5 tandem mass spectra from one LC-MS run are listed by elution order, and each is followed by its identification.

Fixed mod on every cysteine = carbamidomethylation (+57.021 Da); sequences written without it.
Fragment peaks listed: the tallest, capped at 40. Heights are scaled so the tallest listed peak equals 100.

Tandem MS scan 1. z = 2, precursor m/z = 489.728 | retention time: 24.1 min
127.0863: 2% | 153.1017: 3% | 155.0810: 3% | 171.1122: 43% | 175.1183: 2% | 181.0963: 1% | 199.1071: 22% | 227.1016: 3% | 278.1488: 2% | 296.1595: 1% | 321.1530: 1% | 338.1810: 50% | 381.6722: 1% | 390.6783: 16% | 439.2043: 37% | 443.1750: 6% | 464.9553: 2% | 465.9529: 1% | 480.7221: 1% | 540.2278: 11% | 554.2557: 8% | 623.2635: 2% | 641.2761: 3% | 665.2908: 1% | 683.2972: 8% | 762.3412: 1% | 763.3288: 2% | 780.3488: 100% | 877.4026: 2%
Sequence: TPPETDYR
Match confidence: firm
Mods: none; Calculated mass: 977.4454 Da; Cleavages seen: 6 of 7; Source protein: Ubiquitin carboxyl-terminal hydrolase 25 (USP25, Q9UHP3); Position in protein: 796-803; Neutral mass: 977.441 Da
Assigned peaks: 171.1122 a2, 175.1183 y1, 181.0963 b2-H2O, 199.1071 b2, 227.1016 int PE, 278.1488 b3-H2O, 296.1595 b3, 321.1530 y2-NH3, 338.1810 y2, 381.6722 y6-H2O 2+, 390.6783 y6 2+, 439.2043 y7 2+, 443.1750 int PETD, 480.7221 precursor-H2O 2+, 540.2278 int PPETD, 554.2557 y4, 623.2635 b6-H2O, 641.2761 b6, 665.2908 y5-H2O, 683.2972 y5, 762.3412 y6-H2O, 763.3288 y6-NH3, 780.3488 y6, 877.4026 y7

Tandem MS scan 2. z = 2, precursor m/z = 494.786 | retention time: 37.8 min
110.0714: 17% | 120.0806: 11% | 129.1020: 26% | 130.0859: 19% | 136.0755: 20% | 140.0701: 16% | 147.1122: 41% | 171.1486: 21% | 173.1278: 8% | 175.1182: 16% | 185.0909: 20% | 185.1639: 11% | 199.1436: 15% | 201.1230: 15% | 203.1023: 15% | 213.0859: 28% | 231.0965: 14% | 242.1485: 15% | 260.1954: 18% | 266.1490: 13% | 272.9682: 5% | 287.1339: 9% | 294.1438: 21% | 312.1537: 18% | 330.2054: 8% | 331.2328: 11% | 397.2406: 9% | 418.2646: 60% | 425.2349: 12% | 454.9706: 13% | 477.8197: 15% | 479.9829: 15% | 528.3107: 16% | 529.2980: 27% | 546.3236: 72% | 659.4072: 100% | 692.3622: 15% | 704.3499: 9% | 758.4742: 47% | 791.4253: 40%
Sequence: ETVLQSAIK
Match confidence: firm
Mods: none; Calculated mass: 987.5601 Da; Cleavages seen: 7 of 8; Source protein: Ubiquitin carboxyl-terminal hydrolase 25 (USP25, Q9UHP3); Position in protein: 774-782; Neutral mass: 987.557 Da
Assigned peaks: 129.1020 y1-H2O, 130.0859 y1-NH3, 147.1122 y1, 201.1230 y4-NH3 2+, 203.1023 a2, 213.0859 b2-H2O, 231.0965 b2, 242.1485 int LQ, 260.1954 y2, 287.1339 int QSA, 312.1537 b3-H2O, 330.2054 y6 2+, 331.2328 y3, 418.2646 y4, 425.2349 b4-H2O, 528.3107 y5-H2O, 529.2980 y5-NH3, 546.3236 y5, 659.4072 y6, 758.4742 y7

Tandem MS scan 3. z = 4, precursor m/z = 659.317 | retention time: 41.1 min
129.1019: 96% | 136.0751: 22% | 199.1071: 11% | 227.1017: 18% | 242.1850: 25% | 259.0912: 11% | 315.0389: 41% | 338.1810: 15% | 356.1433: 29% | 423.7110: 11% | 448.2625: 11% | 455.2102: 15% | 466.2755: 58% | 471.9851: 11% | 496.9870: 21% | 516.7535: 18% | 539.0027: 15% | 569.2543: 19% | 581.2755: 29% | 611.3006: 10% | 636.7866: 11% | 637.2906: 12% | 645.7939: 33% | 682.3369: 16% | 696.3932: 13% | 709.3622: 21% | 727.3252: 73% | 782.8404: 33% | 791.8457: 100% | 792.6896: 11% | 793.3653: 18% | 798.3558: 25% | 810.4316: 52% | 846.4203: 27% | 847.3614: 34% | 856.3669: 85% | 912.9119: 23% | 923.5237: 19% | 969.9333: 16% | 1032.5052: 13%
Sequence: IKPEEVNLEEYEEWHQDYRK
Match confidence: firm
Mods: none; Calculated mass: 2633.2398 Da; Cleavages seen: 12 of 19; Source protein: Ubiquitin carboxyl-terminal hydrolase 25 (USP25, Q9UHP3); Position in protein: 854-873; Neutral mass: 2633.239 Da
Assigned peaks: 129.1019 y1-H2O, 136.0751 imm Y, 199.1071 int PE-CO, 227.1017 int PE, 242.1850 b2, 259.0912 int EE, 356.1433 int PEE, 423.7110 y6 2+, 448.2625 y3-H2O, 455.2102 int PEEV, 466.2755 y3, 516.7535 y7 2+, 569.2543 int PEEVN, 581.2755 y8 2+, 636.7866 y9-H2O 2+, 637.2906 y9-NH3 2+, 645.7939 y9 2+, 682.3369 int PEEVNL, 696.3932 b6, 709.3622 y5, 727.3252 y10 2+, 782.8404 y11-H2O 2+, 791.8457 y11 2+, 793.3653 b13-NH3 2+, 798.3558 y18 3+, 810.4316 b7, 846.4203 y6, 847.3614 y12-H2O 2+, 856.3669 y12 2+, 912.9119 y13 2+, 923.5237 b8, 969.9333 y14 2+, 1032.5052 y7

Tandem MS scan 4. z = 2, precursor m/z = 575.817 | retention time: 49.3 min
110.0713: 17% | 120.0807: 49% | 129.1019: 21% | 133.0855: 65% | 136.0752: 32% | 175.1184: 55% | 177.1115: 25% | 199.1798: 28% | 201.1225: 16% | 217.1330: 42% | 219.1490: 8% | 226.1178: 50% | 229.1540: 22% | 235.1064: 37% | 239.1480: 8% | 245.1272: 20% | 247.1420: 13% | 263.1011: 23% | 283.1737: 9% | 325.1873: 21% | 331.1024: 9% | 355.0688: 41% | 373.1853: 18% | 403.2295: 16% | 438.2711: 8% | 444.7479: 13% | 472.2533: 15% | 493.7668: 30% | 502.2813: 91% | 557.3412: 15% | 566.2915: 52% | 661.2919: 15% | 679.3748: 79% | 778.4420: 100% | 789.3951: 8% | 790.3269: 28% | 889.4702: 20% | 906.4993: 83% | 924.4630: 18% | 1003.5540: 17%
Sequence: FPQVLYLDR
Match confidence: firm
Mods: none; Calculated mass: 1149.6182 Da; Cleavages seen: 7 of 8; Source protein: Ubiquitin carboxyl-terminal hydrolase 25 (USP25, Q9UHP3); Position in protein: 395-403; Neutral mass: 1149.619 Da
Assigned peaks: 120.0807 imm F, 136.0752 imm Y, 175.1184 y1, 217.1330 a2, 226.1178 int PQ, 245.1272 b2, 325.1873 int PQV, 373.1853 b3, 403.2295 y3, 438.2711 int PQVL, 444.7479 y7-H2O 2+, 472.2533 b4, 493.7668 y8-NH3 2+, 502.2813 y8 2+, 566.2915 y4, 679.3748 y5, 778.4420 y6, 889.4702 y7-NH3, 906.4993 y7, 1003.5540 y8

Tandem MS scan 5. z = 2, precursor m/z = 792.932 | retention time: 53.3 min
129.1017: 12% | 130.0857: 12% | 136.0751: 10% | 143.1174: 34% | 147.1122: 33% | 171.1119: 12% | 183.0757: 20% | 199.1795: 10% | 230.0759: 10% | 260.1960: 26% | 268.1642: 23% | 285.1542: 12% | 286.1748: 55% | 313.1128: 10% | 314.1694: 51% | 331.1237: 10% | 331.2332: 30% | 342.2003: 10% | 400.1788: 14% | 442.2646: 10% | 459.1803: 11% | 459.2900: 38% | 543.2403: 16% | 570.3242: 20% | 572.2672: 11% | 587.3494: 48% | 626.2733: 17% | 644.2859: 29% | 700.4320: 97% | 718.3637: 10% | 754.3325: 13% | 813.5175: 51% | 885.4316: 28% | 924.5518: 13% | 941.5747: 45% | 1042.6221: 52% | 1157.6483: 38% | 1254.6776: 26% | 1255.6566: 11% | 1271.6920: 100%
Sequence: (+42.01)-TGINDTQILQQALK
Match confidence: firm
Mods: acetylation on the N-terminus; Calculated mass: 1583.8519 Da; Cleavages seen: 11 of 13; Source protein: Ubiquitin carboxyl-terminal hydrolase 25 (USP25, Q9UHP3); Position in protein: 28-41; Neutral mass: 1583.849 Da
Assigned peaks: 129.1017 y1-H2O, 130.0857 y1-NH3, 143.1174 int GI-CO, 147.1122 y1, 171.1119 int GI, 183.0757 b2-H2O, 230.0759 int ND, 260.1960 y2, 285.1542 int GIN, 286.1748 a3, 313.1128 int NDT-H2O, 314.1694 b3, 331.1237 int NDT, 331.2332 y3, 400.1788 int GIND, 442.2646 y4-NH3, 459.1803 int NDTQ, 459.2900 y4, 543.2403 b5, 570.3242 y5-NH3, 587.3494 y5, 626.2733 b6-H2O, 644.2859 b6, 700.4320 y6, 754.3325 b7-H2O, 813.5175 y7, 885.4316 b8, 924.5518 y8-NH3, 941.5747 y8, 1042.6221 y9, 1157.6483 y10, 1271.6920 y11

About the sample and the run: The material is from Homo sapiens. Precursors were fragmented using HCD.